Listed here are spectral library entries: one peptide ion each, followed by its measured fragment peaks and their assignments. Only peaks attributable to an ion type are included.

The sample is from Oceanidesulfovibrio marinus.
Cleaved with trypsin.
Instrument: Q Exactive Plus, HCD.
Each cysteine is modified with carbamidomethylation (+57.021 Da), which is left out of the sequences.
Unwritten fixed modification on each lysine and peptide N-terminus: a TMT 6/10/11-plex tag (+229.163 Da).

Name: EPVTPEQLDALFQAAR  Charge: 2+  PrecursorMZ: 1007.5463
120.081 (0.01)[imm(F)]  157.108 (0.01)[y1-18]  158.092 (0.02)[y1-17]
169.133 (0.04)[PV-28 internal]  175.119 (0.11)[y1]  197.128 (0.07)[PV internal]
201.123 (0.01)[VT internal]  227.102 (0.01)[PE internal]  229.129 (0.01)[y2-17]
230.170 (0.24)[intact tag]  246.156 (0.02)[y2]  276.134 (0.01)[FQ internal]
298.175 (0.07)[PVT internal]  317.193 (0.02)[y3]  331.217 (0.26)[a1]
355.161 (0.02)[PEQ internal]  359.212 (1.00)[b1]  445.251 (0.03)[y4]
456.265 (0.05)[b2]  527.338 (0.05)[a3]  555.333 (0.15)[b3]
575.291 (0.01)[y5-17]  583.270 (0.03)[PEQLD internal]  592.320 (0.04)[y5]
628.385 (0.03)[a4]  638.370 (0.04)[b4-18]  654.308 (0.01)[PEQLDA internal]
656.381 (0.26)[b4]  679.857 (0.03)[y12^2]  705.405 (0.02)[y6]
730.380 (0.02)[y13^2]  730.881 (0.03)[y13^2 M+1]  776.440 (0.28)[y7]
819.432 (0.01)[y15-18^2]  819.935 (0.01)[y15-17^2]  828.441 (0.06)[y15^2]
882.477 (0.03)[b6]  891.466 (0.04)[y8]  998.539 (0.05)[p-18^2]
999.039 (0.07)[p-18^2 M+1]  1004.553 (0.03)[y9]  1010.535 (0.02)[b7]
1123.616 (0.01)[b8]  1132.611 (0.04)[y10]  1238.645 (0.08)[b9]
1261.650 (0.01)[y11]  1309.678 (0.01)[b10]  1358.705 (0.24)[y12]
1422.767 (0.02)[b11]  1459.752 (0.07)[y13]  1655.874 (0.26)[y15]
1839.957 (0.01)[b15]
Certainty: 99%

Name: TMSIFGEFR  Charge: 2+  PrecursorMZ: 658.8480
102.055 (0.15)[imm(E)]  112.087 (0.08)[imm(R-17)]  120.081 (0.74)[imm(F)]
158.092 (0.13)[y1-17]  175.119 (0.53)[y1]  230.170 (0.62)[intact tag]
303.222 (0.07)[a1]  305.160 (0.21)[y2-17]  322.187 (1.00)[y2]
331.218 (0.24)[b1]  462.258 (0.08)[b2]  549.289 (0.17)[b3]
649.837 (0.15)[p-18^2]  650.334 (0.17)[p-17^2]  655.318 (0.07)[y5]
662.376 (0.20)[b4]  809.444 (0.13)[b5]  855.431 (0.05)[y7]
866.467 (0.16)[b6]  967.511 (0.10)[a7]  986.472 (0.12)[y8]
995.506 (0.40)[b7]
Certainty: 99%